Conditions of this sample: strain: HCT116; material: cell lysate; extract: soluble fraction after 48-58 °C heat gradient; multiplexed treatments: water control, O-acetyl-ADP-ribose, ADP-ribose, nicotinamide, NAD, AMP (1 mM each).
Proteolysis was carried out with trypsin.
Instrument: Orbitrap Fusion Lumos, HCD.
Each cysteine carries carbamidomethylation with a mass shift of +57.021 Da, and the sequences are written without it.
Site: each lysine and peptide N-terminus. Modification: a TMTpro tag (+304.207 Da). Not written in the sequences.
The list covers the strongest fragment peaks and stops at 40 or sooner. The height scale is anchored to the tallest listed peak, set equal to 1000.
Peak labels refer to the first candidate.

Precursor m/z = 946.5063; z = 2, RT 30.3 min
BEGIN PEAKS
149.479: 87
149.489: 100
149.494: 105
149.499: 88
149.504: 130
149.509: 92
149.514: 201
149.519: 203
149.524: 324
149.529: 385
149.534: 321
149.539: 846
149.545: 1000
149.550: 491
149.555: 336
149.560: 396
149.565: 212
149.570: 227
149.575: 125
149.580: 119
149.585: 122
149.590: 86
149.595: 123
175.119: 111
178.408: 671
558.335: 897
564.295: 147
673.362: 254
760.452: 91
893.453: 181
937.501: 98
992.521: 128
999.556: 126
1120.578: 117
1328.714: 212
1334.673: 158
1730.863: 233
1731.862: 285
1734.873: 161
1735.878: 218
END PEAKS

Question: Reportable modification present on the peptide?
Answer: Yes, record deamidation on N10.

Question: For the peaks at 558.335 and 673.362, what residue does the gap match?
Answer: Taking the difference yields 115.027, in agreement with asparagine (N) with deamidation, residue mass 115.027.

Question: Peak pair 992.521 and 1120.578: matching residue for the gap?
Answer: The residue matching the gap of 128.057 is glutamine (Q), residue mass 128.059.

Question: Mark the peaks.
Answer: 175.119 = y1, 558.335 = y5, 564.295 = b3, 673.362 = y6, 893.453 = b6, 937.501 = p-H2O++, 992.521 = b7, 999.556 = y9, 1120.578 = b8, 1328.714 = y12, 1334.673 = b10

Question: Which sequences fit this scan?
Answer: SGDTVEVQVN[Deamidated]GNLVR
How sure: high

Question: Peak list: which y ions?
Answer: y1, y5, y6, y9 and y12.

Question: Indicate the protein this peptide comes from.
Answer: Proton-coupled zinc antiporter SLC30A1 (SLC30A1, Q9Y6M5), residues 214 to 228.

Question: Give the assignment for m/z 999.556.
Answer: m/z 999.556, ion y9, the last 9 residues (VQVNGNLVR), charge 1+.

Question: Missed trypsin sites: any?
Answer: Zero missed sites.